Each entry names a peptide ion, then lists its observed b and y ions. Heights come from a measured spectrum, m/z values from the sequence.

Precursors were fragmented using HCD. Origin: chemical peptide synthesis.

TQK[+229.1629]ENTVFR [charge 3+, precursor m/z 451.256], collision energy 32
175.119|58 y1
230.114|28 b2
294.189|18 b3++
322.187|31 y2
358.711|6 b4++
421.256|26 y3
522.303|45 y4
561.827|100 y7++
589.324|7 b8++
625.856|8 y8++
636.346|33 y5
765.389|21 y6

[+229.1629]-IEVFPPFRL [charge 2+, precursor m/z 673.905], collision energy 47
288.203|5 y2
343.254|31 b1
435.271|2 y3
472.297|100 b2
532.324|5 y4
571.365|70 b3
629.377|13 y5
718.434|36 b4
776.445|3 y6
875.514|4 y7
1004.556|4 y8

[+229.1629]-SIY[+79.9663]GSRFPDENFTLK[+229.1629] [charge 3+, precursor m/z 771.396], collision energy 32
317.202|18 b1
376.276|50 y1
430.286|10 b2
487.239|39 b6++
489.360|28 y2
560.773|30 b7++
590.407|29 y3
596.824|7 y8++
666.813|100 b9++
670.358|6 y9++
673.316|4 b3
730.337|5 b4
731.334|21 b10++
737.476|13 y4
748.409|9 y10++
788.356|11 b11++
851.519|16 y5
861.890|6 b12++
941.951|5 y13++
968.956|3 b14++
980.561|38 y6
998.493|10 y14++
1192.641|18 y8
1339.710|12 y9

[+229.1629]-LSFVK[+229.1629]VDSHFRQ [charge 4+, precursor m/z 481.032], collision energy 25
147.076|2 y1
294.156|12 y4++
303.178|2 y2
337.672|80 y5++
395.186|2 y6++
415.902|2 y8+++
430.286|3 b2
450.246|23 y3
491.294|4 b9+++
517.344|39 b5++
566.878|5 b6++
577.355|15 b3
587.305|6 y4
592.350|3 b11+++
623.349|8 y8++
624.392|100 b7++
667.908|14 b8++
674.337|8 y5
789.364|8 y6
888.432|3 y7

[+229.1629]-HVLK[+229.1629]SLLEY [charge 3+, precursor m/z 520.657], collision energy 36
182.081|31 y1
184.118|2 b1++
233.652|6 b2++
290.194|4 b3++
367.229|35 b1
466.298|22 b2
468.823|28 b4++
512.339|85 b5++
568.881|100 b6++
579.382|4 b3
597.371|2 y8++
625.423|44 b7++
689.945|25 b8++
981.582|4 y6

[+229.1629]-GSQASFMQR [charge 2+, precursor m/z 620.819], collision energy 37
175.119|100 y1
287.192|15 b1
303.178|10 y2
374.224|12 b2
434.218|6 y3
502.282|29 b3
573.319|38 b4
581.286|8 y4
660.351|81 b5
668.318|12 y5
739.356|17 y6
807.420|81 b6
867.414|10 y7
938.460|40 b7
954.446|15 y8
1066.519|29 b8

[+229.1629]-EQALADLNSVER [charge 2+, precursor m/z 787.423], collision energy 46
175.119|100 y1
304.162|13 y2
359.213|73 b1
403.230|7 y3
487.271|89 b2
490.262|11 y4
558.308|94 b3
604.305|8 y5
671.393|43 b4
717.389|54 y6
742.430|18 b5
832.416|5 y7
857.457|80 b6
903.453|4 y8
970.541|5 b7
1016.537|4 y9
1084.584|4 b8
1087.574|4 y10
1215.633|2 y11

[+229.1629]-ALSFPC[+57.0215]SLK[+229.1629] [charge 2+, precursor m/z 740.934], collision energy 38
301.207|100 b1
376.276|66 y1
414.291|67 b2
417.241|9 y5++
489.360|19 y2
490.775|2 y6++
501.323|91 b3
576.392|22 y3
648.392|46 b4
736.422|11 y4
745.445|2 b5
833.475|93 y5
905.475|5 b6
980.544|14 y6
992.507|7 b7
1067.576|18 y7
1105.591|4 b8
1180.660|10 y8

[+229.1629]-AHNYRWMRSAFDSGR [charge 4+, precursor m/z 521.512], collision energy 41
175.119|76 y1
219.637|17 b2++
232.140|7 y2
276.658|19 b3++
301.207|30 b1
319.172|100 y3
353.189|2 b6+++
358.190|3 b4++
434.199|30 y4
436.240|13 b5++
438.266|30 b2
448.223|4 y8++
448.903|9 b8+++
513.743|9 y9++
529.280|4 b6++
549.260|3 y13+++
552.309|12 b3
581.268|19 y5
588.958|19 b12+++
594.800|6 b7++
594.946|4 y14+++
606.783|18 y10++
617.969|2 b13+++
636.976|6 b14+++
652.305|8 y6
715.372|4 b4
739.337|10 y7

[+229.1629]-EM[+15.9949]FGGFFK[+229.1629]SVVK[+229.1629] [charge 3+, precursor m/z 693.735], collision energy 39
359.213|78 b1
376.276|100 y1
475.344|56 y2
506.248|10 b2
509.855|21 y5++
574.413|29 y3
583.389|25 y6++
653.317|3 b3
656.923|10 y7++
661.445|61 y4
685.434|16 y8++
709.881|9 b8++
713.945|37 y9++
753.397|8 b9++
767.360|5 b5
787.479|34 y10++
802.931|4 b10++
852.465|10 b11++
1018.703|5 y5

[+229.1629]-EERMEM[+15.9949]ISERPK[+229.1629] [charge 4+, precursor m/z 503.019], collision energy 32
237.168|21 y2++
315.218|24 y3++
322.682|18 b3++
359.213|39 b1
376.276|26 y1
379.740|11 y4++
388.202|3 b4++
423.256|29 y5++
452.723|31 b5++
455.907|3 y9+++
473.328|100 y2
479.798|32 y6++
488.255|26 b2
507.941|9 y10+++
512.916|42 b10+++
526.241|15 b6++
550.955|42 y11+++
553.315|26 y7++
582.783|13 b7++
617.837|9 y8++
626.299|13 b8++
683.357|9 y9++
690.820|18 b9++

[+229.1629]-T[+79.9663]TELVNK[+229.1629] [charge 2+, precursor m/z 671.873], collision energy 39
376.276|57 y1
411.184|29 b1
490.319|100 y2
589.387|68 y3
641.274|9 b3
702.471|44 y4
754.359|7 b4
831.514|22 y5
853.427|7 b5
932.561|43 y6

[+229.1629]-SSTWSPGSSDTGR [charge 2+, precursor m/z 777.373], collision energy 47
175.119|46 y1
232.140|12 y2
317.202|27 b1
333.188|100 y3
404.234|30 b2
448.215|5 y4
505.282|40 b3
535.247|5 y5
622.279|2 y6
679.301|4 y7
691.361|17 b4
776.353|13 y8
778.393|12 b5
863.385|7 y9
1049.465|4 y10

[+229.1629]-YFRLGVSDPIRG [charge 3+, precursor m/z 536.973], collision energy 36
232.140|2 y2
348.705|5 b3++
393.234|4 b1
433.758|2 b5++
442.277|82 y4
483.292|2 b6++
526.808|4 b7++
535.309|2 y10++
540.302|4 b2
584.322|100 b8++
608.844|1 y11++
632.848|8 b9++
644.336|11 y6
689.390|4 b10++
743.405|2 y7
800.426|7 y8
866.509|1 b5
913.510|5 y9